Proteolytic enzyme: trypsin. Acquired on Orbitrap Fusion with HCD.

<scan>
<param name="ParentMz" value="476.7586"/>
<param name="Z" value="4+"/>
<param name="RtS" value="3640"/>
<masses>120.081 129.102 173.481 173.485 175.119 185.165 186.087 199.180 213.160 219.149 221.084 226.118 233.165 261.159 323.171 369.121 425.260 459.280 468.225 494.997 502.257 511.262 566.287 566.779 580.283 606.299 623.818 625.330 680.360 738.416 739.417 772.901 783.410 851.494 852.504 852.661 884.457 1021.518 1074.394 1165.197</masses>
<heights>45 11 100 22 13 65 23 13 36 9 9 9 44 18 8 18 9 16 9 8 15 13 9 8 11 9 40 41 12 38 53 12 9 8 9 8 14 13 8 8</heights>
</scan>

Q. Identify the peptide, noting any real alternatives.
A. {"LFVGQIPQHTTEQHIR": "very strong"}

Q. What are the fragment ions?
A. 175.119 -> y1, 425.260 -> y3, 783.410 -> y6, 884.457 -> y7, 1021.518 -> y8, 511.262 -> y8^2, 623.818 -> y10^2, 680.360 -> y11^2, 772.901 -> y13^2, 261.159 -> b2, 502.257 -> y8-18^2, 566.287 -> y9-18^2, 566.779 -> y9-17^2, 738.416 -> b7-17, 233.165 -> a2, 120.081 -> Imm-F